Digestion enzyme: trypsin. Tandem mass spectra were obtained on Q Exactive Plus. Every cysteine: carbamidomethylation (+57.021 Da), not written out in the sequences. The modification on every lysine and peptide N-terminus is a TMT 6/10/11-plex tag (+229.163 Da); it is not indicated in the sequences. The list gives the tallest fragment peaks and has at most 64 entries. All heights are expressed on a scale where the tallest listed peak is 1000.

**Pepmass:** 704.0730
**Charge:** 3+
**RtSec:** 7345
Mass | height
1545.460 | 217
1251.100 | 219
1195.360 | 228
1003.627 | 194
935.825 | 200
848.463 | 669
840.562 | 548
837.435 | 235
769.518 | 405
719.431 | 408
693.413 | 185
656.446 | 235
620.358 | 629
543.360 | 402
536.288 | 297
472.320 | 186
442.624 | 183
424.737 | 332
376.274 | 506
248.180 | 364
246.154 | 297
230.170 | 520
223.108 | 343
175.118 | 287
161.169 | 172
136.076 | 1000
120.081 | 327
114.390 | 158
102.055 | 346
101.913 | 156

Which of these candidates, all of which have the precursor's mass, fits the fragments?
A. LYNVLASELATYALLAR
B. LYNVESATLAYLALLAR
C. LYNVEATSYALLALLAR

C. The matched b and y ions number 6 for A, 9 for B and 11 for C.

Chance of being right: 0.99
Fragment assignments: 102.055 E immonium | 136.076 Y immonium | 175.118 y1 | 230.170 intact tag | 246.154 y2 | 472.320 y4 | 543.360 y5 | 620.358 b3 | 656.446 y6 | 719.431 b4 | 769.518 y7 | 840.562 y8 | 848.463 b5 | 1003.627 y9